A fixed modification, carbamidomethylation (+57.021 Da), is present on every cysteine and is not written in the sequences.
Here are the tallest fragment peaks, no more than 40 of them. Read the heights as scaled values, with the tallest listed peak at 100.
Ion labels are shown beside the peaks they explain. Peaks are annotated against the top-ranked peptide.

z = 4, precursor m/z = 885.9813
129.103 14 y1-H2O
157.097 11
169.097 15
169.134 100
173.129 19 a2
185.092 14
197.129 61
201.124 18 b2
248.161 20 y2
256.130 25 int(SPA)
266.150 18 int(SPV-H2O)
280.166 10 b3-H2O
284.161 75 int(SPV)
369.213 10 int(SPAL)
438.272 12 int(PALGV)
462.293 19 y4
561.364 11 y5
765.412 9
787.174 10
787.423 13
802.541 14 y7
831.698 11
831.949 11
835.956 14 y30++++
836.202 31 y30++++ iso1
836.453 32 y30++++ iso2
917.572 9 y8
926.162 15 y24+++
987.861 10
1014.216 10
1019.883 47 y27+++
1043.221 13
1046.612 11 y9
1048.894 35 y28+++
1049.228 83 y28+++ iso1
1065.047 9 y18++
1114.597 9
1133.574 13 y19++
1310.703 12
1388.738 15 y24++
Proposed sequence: LSPVSPALGVLQLHFFKSEDNNTEDLKVTITK
ID confidence: very likely, 90%
Other contenders: none in contention
Molecular formula: C160H258N40O50
Calculated monoisotopic mass: 3539.8875 Da
Mass error: +2.4 ppm
Intensity explained: 65%
Bond coverage: 12 of 31
From protein: tRNA wybutosine-synthesizing protein 4 (LCMT2, O60294)
Precursor neutral mass: 3539.896 Da

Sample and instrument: This one is from Homo sapiens. The proteins were cleaved with trypsin. The fragmentation method was HCD.